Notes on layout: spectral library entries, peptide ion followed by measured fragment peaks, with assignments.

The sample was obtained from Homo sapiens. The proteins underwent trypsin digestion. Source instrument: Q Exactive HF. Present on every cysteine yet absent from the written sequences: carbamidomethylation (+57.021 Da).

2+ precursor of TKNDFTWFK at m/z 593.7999
- 84.04 | 7
- 84.08 | 18 = K-NH3 immonium
- 86.10 | 31
- 102.06 | 4
- 120.08 | 19 = F immonium
- 129.10 | 100 = y(1)-H2O
- 130.09 | 10 = y(1)-NH3
- 136.08 | 16
- 147.11 | 19 = y(1)
- 157.06 | 6
- 157.13 | 6
- 159.09 | 7 = W immonium
- 175.12 | 6
- 185.13 | 5
- 185.16 | 5
- 212.14 | 5 = b(2)-H2O
- 228.10 | 17
- 230.15 | 15 = b(2)
- 246.11 | 7
- 285.01 | 6
- 292.13 | 8
- 294.18 | 14 = y(2)
- 299.06 | 5
- 355.07 | 20
- 356.07 | 5
- 377.14 | 4 = int NDF
- 478.19 | 6 = int NDFT
- 480.26 | 9 = y(3)
- 543.27 | 5 = y(8) 2+
- 565.27 | 5
- 581.31 | 5 = y(4)
- 712.30 | 6
- 728.38 | 8 = y(5)
- 763.34 | 12
- 782.51 | 7
- 827.33 | 14
- 843.40 | 8 = y(6)
- 876.41 | 7
- 940.43 | 9 = y(7)-NH3
- 957.45 | 42 = y(7)
Conf.: near certain, 99%